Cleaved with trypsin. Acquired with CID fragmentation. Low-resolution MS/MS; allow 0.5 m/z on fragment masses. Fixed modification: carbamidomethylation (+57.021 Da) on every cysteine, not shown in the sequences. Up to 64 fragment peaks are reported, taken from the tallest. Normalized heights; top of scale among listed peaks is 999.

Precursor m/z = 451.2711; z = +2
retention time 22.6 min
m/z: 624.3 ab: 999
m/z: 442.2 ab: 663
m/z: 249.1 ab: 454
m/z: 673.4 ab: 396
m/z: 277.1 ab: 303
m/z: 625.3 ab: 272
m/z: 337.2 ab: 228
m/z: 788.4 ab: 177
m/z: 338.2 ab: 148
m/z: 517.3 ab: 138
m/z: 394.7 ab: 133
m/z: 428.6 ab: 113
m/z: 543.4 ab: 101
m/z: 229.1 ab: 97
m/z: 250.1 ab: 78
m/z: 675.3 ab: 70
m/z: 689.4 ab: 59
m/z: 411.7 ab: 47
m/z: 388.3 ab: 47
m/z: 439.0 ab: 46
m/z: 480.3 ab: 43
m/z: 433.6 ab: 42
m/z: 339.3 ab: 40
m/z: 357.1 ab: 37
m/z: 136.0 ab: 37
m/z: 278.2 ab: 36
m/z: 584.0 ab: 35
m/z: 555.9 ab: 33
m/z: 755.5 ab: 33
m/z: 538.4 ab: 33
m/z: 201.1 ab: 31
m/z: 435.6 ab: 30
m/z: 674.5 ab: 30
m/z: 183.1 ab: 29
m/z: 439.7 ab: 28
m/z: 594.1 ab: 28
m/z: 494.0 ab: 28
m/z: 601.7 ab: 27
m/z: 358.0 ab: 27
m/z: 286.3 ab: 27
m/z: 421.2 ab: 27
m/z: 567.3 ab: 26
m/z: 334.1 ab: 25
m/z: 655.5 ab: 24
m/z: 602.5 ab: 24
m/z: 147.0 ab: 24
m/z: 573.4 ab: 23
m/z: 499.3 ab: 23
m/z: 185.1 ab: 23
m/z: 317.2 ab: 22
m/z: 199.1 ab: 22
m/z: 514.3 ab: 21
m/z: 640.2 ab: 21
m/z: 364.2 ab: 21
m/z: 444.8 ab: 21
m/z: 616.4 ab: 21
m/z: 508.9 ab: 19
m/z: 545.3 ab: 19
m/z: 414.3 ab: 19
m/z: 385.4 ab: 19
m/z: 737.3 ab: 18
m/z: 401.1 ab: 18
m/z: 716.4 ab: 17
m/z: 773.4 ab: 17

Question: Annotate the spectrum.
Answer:
y1	147.0
a2	201.1
b2	229.1
y6 2+	337.2
a4	357.1
y3	388.3
y7 2+	394.7
p-H2O 2+	442.2
y4-H2O	499.3
b5	514.3
y4	517.3
y5	616.4
y6	673.4
y6 M+1	674.5
b7	755.5
y7	788.4

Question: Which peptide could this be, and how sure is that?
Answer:
* IDGVEIKK | 0.99

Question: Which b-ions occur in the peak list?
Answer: b2, b5 and b7.